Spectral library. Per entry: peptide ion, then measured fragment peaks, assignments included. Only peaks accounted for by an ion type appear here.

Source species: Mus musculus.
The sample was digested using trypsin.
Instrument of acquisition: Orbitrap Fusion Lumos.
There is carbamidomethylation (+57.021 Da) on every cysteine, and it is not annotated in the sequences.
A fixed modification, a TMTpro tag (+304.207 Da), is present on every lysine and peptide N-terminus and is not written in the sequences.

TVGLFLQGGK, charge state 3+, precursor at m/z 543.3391
120.080[462] (imm F)
186.087[16] (int. QG)
226.163[38] (y1(2+))
233.164[47] (int. LF-CO)
242.149[45] (int. LQ)
261.159[21] (int. LF)
305.214[101] (cleaved tag)
378.266[17] (a1)
406.261[198] (b1)
451.319[336] (y1)
477.334[17] (a2)
505.329[105] (b2)
508.340[255] (y2)
562.351[604] (b3)
565.362[633] (y3)
647.440[233] (a4)
675.409[135] (y4-H2O)
675.434[1000] (b4)
676.393[182] (y4-NH3)
693.420[140] (y4)
794.507[140] (a5)
806.502[26] (y5)
822.502[640] (b5)
907.590[18] (a6)
935.586[68] (b6)
Match confidence: 0.99

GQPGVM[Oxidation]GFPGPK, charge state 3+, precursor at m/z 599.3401
120.080[177] (imm F)
155.081[90] (int. PG)
177.069[53] (int. M[Oxidation]G-CO)
205.064[123] (int. M[Oxidation]G)
254.148[39] (int. PGV)
305.214[193] (cleaved tag)
362.235[97] (b1)
401.184[68] (int. PGVM[Oxidation])
451.319[1000] (y1)
462.299[126] (a2)
490.294[692] (b2)
548.372[552] (y2)
587.346[77] (b3)
605.393[310] (y3)
644.367[683] (b4)
702.445[752] (y4)
715.441[175] (a5)
743.435[389] (b5)
883.493[48] (b7-CH4SO)
947.491[61] (b7)
Match confidence: 0.99

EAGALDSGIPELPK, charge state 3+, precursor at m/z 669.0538
199.107[168] (int. PE-CO)
227.102[403] (int. PE)
229.118[53] (int. LD)
305.214[148] (cleaved tag)
331.231[23] (y3(2+))
340.186[78] (int. IPE)
406.261[40] (a1)
434.256[131] (b1)
451.319[382] (y1)
505.293[51] (b2)
548.372[1000] (y2)
562.314[135] (b3)
605.356[60] (a4)
615.342[30] (b4-H2O)
633.351[478] (b4)
661.455[82] (y3)
746.435[121] (b5)
861.462[155] (b6)
887.549[150] (y5)
948.492[83] (b7)
977.519[24] (a8)
987.503[82] (b8-H2O)
1005.514[357] (b8)
1090.602[54] (a9)
1118.596[56] (b9)
Match confidence: 0.99

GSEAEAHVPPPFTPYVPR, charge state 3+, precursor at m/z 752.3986
110.071[1000] (imm H)
120.080[188] (imm F)
136.075[127] (imm Y)
158.092[62] (y1-NH3)
175.118[202] (y1)
217.133[137] (int. PF-CO)
245.128[136] (int. PF)
255.145[145] (y2-NH3)
261.123[103] (int. PY)
272.171[145] (y2)
305.214[348] (cleaved tag)
342.180[65] (int. PPF)
346.176[65] (int. PFT)
360.191[75] (int. PYV)
362.235[128] (b1)
443.228[70] (int. PPFT)
449.267[66] (b2)
493.745[55] (b7(2+))
578.309[365] (b3)
631.354[231] (y5)
649.346[270] (b4)
732.403[178] (y6)
750.393[114] (a5)
778.388[907] (b5)
821.430[171] (a6)
849.425[857] (b6)
879.469[102] (y7)
958.489[122] (a7)
976.522[461] (y8)
986.485[101] (b7)
1073.575[401] (y9)
1170.626[740] (y10)
Match confidence: 0.99

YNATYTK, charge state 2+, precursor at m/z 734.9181
136.075[273] (imm Y)
305.214[1000] (cleaved tag)
440.281[467] (a1)
451.319[788] (y1)
468.276[563] (b1)
534.352[53] (y2-H2O)
552.366[571] (y2)
554.324[143] (a2)
582.319[623] (b2)
625.361[242] (a3)
653.355[599] (b3)
715.429[429] (y3)
726.406[111] (precursor-NH3(2+))
754.403[533] (b4)
816.476[221] (y4)
887.513[117] (y5)
889.471[157] (a5)
899.453[135] (b5-H2O)
917.465[240] (b5)
1000.499[50] (b6-H2O)
1001.553[187] (y6)
1018.512[127] (b6)
Match confidence: 0.99